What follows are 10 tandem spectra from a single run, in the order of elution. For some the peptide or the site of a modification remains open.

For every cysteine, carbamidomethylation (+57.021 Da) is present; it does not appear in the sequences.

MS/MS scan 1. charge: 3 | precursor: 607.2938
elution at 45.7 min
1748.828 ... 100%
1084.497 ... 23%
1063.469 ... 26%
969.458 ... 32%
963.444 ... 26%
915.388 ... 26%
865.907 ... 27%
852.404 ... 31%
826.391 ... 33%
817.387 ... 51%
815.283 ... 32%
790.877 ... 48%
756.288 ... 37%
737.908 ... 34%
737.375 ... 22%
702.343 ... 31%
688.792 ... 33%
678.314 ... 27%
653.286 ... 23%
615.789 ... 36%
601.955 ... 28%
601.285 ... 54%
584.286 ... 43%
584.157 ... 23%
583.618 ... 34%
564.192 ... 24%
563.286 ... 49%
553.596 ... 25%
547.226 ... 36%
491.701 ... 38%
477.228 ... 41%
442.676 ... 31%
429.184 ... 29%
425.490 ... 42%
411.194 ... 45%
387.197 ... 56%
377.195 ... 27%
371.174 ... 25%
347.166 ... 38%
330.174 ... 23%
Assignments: 477.23 y4, 737.38 y6, 852.40 y7, 790.88 y14^2, 826.39 y15^2, 1748.83 y16, 583.62 y16^3, 615.79 b12^2, 330.17 y3-H2O, 963.44 y8-H2O, 817.39 y15-H2O^2, 865.91 y16-H2O^2, 601.29 parent-H2O^3
Interpretation: APAGGLKEDEDFIESNK
How sure: probable, 90%
Formula: C78H122N20O30 | Precursor error: -2.2 ppm | From protein: Hephaestin (cp, A0A8C9YR00) | Measured neutral mass: 1818.860 Da

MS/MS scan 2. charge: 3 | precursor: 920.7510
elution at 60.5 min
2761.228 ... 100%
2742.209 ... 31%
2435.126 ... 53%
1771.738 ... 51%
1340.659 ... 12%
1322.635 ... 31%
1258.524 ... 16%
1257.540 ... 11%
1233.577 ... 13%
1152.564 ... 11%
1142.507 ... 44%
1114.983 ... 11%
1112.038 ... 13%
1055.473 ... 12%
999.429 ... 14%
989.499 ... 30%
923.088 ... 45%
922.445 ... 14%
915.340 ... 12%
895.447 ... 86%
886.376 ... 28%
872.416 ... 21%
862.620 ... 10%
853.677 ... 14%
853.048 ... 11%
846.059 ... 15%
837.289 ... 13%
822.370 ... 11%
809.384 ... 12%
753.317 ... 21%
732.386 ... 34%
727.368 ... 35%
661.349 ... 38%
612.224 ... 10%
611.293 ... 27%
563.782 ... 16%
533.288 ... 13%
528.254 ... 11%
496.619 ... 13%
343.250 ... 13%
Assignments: 533.29 y5, 661.35 y6, 732.39 y7, 895.45 y8, 1055.47 y9, 1142.51 y10, 1257.54 y11, 1771.74 y15, 886.38 y15^2, 727.37 b6, 989.50 b8, 1152.56 b9, 1340.66 b11, 872.42 b7-H2O, 611.29 b10-H2O^2, 1322.64 b11-H2O
Interpretation: EKNQNLYVYSTYDSCYAQIEGSK
How sure: secure, 99%
Formula: C120H178N30O43S | Precursor error: -2.6 ppm | From protein: Zona pellucida sperm-binding protein 4-like (LOC116065541, A0A8D0A457) | Measured neutral mass: 2759.231 Da

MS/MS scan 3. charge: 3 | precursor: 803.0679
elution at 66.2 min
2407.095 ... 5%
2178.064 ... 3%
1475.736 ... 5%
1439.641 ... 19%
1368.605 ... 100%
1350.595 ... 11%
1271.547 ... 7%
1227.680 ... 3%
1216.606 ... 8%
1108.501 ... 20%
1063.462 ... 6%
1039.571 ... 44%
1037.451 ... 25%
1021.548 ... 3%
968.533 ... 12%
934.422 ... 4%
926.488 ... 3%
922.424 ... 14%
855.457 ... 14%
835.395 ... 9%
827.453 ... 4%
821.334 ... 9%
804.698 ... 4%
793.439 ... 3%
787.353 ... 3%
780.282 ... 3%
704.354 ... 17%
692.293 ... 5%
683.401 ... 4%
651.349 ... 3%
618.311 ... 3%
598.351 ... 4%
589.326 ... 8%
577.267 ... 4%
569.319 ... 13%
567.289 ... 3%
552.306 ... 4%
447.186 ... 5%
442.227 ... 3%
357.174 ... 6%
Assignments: 589.33 y5, 704.35 y6, 835.40 y7, 922.42 y8, 1037.45 y9, 1108.50 y10, 1271.55 y11, 1368.61 y12, 1439.64 y13, 357.17 b3, 598.35 b5, 855.46 b7, 968.53 b8, 1039.57 b9, 1350.60 y12-H2O, 1021.55 b9-H2O, 827.45 a7, 442.23 int(QELA), 447.19 int(PYAD)
Interpretation: VEQLKQELAPYADSMDTEALR
How sure: secure, 99%
Formula: C103H167N27O37S | Precursor error: +3.4 ppm | From protein: Apolipoprotein A-I-like (LOC116042665, A0A8D0A1Z6) | Measured neutral mass: 2406.182 Da

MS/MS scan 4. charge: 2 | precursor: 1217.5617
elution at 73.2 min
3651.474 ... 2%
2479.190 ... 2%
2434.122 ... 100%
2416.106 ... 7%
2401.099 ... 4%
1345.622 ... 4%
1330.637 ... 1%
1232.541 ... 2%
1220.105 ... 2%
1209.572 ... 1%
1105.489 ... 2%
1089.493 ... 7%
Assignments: 1089.49 y10, 1330.64 y12, 1232.54 b11, 1345.62 b12, 2434.12 parent
Interpretation: GEALTEEM[Oxidation]NIQLPENMIDGSAR
How sure: uncertain, 60%
Measured neutral mass: 2433.109 Da

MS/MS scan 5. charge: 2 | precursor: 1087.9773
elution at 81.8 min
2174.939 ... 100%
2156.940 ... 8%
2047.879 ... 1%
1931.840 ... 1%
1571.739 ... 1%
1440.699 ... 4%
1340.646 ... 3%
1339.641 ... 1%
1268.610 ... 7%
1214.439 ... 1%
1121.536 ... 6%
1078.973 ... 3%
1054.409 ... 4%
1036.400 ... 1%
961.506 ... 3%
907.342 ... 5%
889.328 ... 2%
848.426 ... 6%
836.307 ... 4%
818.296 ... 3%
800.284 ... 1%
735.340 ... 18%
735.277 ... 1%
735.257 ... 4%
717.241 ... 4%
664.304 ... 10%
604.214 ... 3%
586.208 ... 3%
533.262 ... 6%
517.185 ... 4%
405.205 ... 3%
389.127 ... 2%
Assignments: 405.21 y3, 533.26 y4, 664.30 y5, 735.34 y6, 848.43 y7, 961.51 y8, 1121.54 y9, 1268.61 y10, 1339.64 y11, 1440.70 y12, 1571.74 y13, 1931.84 y17, 517.19 b6, 604.21 b7, 735.26 b8, 836.31 b9, 907.34 b10, 1054.41 b11, 1214.44 b12, 586.21 b7-H2O, 717.24 b8-H2O, 818.30 b9-H2O, 889.33 b10-H2O, 1036.40 b11-H2O, 1078.97 parent-H2O^2, 2174.94 parent, 389.13 int(ADSD)
Interpretation: GADSDASMTAFCLIAMQETR
How sure: secure, 99%
Formula: C88H143N25O33S3 | Precursor error: -1.9 ppm | From protein: Complement C3-like (LOC116042833, A0A8C9WYS2) | Measured neutral mass: 2173.940 Da

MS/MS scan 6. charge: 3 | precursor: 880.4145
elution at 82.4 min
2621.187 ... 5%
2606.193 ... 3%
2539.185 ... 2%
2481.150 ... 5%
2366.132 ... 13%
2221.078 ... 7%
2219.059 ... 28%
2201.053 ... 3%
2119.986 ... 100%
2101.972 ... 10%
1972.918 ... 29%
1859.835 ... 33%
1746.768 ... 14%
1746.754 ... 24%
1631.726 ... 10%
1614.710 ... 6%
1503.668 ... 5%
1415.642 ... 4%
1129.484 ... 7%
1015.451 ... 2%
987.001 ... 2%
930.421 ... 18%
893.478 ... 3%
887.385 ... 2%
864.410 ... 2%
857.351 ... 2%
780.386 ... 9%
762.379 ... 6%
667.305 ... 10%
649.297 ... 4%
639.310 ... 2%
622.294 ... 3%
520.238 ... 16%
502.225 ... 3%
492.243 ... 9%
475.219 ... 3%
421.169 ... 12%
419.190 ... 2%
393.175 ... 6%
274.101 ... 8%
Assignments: 887.39 y7, 1015.45 y8, 1129.48 y9, 1503.67 y13, 1631.73 y14, 1746.75 y15, 1859.84 y16, 930.42 y16^2, 1972.92 y17, 2119.99 y18, 2219.06 y19, 2366.13 y20, 2481.15 y21, 274.10 b3, 421.17 b4, 520.24 b5, 667.31 b6, 780.39 b7, 893.48 b8, 1614.71 y14-NH3, 2101.97 y18-H2O, 2201.05 y19-H2O, 502.23 b5-H2O, 649.30 b6-H2O, 762.38 b7-H2O, 393.18 a4, 492.24 a5, 639.31 a6, 419.19 int(GDFV)
Interpretation: TGDFVFLLDQSSSINQDEHDIMK
How sure: secure, 99%
Formula: C114H175N29O41S | Precursor error: -0.2 ppm | From protein: VWFA domain-containing protein (A0A8C9XHF1) | Measured neutral mass: 2638.222 Da

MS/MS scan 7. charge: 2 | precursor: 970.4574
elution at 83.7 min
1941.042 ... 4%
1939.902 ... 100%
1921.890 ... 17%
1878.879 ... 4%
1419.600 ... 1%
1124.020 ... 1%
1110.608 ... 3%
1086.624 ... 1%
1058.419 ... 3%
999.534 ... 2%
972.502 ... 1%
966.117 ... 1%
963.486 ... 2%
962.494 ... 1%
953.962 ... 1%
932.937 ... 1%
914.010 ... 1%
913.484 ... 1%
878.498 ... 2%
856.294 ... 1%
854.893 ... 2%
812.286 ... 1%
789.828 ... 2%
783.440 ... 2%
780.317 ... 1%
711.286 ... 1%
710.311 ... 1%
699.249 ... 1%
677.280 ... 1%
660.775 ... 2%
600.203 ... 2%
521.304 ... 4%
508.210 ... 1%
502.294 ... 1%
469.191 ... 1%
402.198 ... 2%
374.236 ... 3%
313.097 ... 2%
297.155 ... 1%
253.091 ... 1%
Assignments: 374.24 y4, 521.30 y5, 783.44 y7, 1110.61 y10, 253.09 b2, 699.25 b6, 1058.42 b9, 660.78 b11^2, 1419.60 b12, 710.31 b12^2, 812.29 b7-H2O, 1939.90 parent
Interpretation: DHTDETMLDVYVFGIGK
How sure: probable, 90%
Formula: C86H130N20O29S | Precursor error: -1.6 ppm | From protein: C3/C5 convertase (si:ch1073-280e3.1, A0A8C9ZQZ6) | Measured neutral mass: 1938.900 Da

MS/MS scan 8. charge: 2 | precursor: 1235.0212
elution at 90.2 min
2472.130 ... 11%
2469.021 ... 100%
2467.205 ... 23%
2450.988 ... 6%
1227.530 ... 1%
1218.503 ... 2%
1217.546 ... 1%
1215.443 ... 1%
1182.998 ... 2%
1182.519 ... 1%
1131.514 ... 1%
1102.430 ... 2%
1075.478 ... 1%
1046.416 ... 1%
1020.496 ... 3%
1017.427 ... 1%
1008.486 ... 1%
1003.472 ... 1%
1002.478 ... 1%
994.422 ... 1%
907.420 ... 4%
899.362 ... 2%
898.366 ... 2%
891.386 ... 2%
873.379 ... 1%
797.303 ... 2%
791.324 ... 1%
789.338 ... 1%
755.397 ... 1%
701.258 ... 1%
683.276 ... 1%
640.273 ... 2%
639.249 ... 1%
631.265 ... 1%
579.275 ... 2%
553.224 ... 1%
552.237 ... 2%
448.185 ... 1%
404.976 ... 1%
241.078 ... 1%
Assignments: 552.24 y4, 683.28 y5, 898.37 y7, 1102.43 y9, 579.28 b5, 907.42 b8, 1020.50 b9, 1215.44 y10-H2O, 448.19 b4-H2O, 791.32 b7-NH3, 1002.48 b9-H2O, 1003.47 b9-NH3, 2469.02 parent
Interpretation: TSYNLNDVLSEMGM[Oxidation]TNMFDDR
How sure: probable, 85%
Other contenders: TSYNLNDVLSEM[Oxidation]GMTNMFDDR (outside chance, 5%)
The site of the modification is ambiguous.
Formula: C101H157N27O39S3 | Precursor error: -0.6 ppm | From protein: Thyroxine-binding globulin (LOC116057271, A0A8D0DEB0) | Measured neutral mass: 2468.028 Da

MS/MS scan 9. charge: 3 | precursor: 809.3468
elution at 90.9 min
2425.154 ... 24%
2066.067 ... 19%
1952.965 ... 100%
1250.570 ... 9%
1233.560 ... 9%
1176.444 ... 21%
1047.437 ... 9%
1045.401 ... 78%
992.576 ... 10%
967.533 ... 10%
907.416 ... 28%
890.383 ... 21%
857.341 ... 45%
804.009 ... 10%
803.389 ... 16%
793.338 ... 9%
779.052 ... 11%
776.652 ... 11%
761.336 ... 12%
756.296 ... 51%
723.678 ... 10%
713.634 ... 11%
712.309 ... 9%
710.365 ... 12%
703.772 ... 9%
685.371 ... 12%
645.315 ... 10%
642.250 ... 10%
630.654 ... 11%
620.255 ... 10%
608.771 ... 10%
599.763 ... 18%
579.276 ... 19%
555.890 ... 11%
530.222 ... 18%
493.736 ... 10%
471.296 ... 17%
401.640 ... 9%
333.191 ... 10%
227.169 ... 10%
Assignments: 756.30 y6, 857.34 y7, 1045.40 y9, 1176.44 y10, 703.77 y12^2, 579.28 b5, 907.42 b8, 1250.57 b11, 890.38 b8-NH3, 1233.56 b11-NH3
Interpretation: TSYNLNDVLTEMGMTDM[Oxidation]FGDR
How sure: probable, 90%
Formula: C100H156N26O38S3 | Precursor error: -2.1 ppm | From protein: Thyroxine-binding globulin (LOC116062600, A0A8D0A8G9) | Measured neutral mass: 2425.019 Da

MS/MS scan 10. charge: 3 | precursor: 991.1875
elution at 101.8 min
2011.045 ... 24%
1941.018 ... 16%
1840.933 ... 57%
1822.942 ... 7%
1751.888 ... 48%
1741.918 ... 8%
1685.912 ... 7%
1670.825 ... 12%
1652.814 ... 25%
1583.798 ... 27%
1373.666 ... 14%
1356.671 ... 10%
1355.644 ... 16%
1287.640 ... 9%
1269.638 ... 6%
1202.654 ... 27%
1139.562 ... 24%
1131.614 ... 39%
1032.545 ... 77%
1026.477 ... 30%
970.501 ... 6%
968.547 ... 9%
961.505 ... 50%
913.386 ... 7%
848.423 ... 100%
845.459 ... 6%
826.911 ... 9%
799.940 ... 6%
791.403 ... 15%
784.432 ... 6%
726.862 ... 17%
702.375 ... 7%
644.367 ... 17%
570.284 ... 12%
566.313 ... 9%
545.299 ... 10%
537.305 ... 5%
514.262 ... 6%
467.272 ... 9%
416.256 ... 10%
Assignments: 416.26 y4, 545.30 y5, 644.37 y6, 791.40 y7, 848.42 y8, 961.51 y9, 1032.55 y10, 1131.61 y11, 566.31 y11^2, 1202.65 y12, 799.94 y16^2, 1685.91 y17, 913.39 b9, 1026.48 b10, 1139.56 b11, 1373.67 b13, 1583.80 b15, 1670.83 b16, 1840.93 b18, 2011.05 b20, 968.55 y10-CH4SO, 1355.64 b13-H2O, 1652.81 b16-H2O, 1751.89 b17-H2O
Interpretation: LQAAGDQDNIIFSPLSVAVALGM[Oxidation]VELGAR
How sure: secure, 99%
Formula: C130H215N35O42S | Precursor error: -2.6 ppm | From protein: Serpin peptidase inhibitor, clade I (neuroserpin), member 1 (serpini1, A0A8D0A2S8) | Measured neutral mass: 2970.541 Da

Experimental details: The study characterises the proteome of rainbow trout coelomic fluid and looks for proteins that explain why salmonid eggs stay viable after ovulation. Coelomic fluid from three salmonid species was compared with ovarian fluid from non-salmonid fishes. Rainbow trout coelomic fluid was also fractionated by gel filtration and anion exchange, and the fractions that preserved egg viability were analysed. Digested with trypsin. Instrument | timsTOF Pro.